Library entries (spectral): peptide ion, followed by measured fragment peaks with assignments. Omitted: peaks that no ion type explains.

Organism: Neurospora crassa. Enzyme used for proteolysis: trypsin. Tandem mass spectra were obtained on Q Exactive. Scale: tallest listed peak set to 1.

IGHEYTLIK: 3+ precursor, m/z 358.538
102.055 0.09 imm(E); 110.072 0.57 imm(H); 129.103 0.74 y1-H2O; 130.087 0.77 y1-NH3; 136.076 0.61 imm(Y)
147.113 1.00 y1; 187.145 0.24 y3++; 260.197 0.44 y2; 306.121 0.08 internal-GHE-H2O; 308.171 0.17 b3
324.131 0.61 internal-GHE; 373.280 0.19 y3; 376.149 0.21 internal-EYT-H2O; 394.158 0.15 internal-EYT; 456.317 0.05 y4-H2O
474.330 0.06 y4; 487.193 0.09 internal-GHEY; 637.394 0.06 y5; 673.326 0.06 a6; 683.312 0.30 b6-H2O
701.323 0.20 b6; 766.431 0.19 y6
Certainty: almost certain, 99%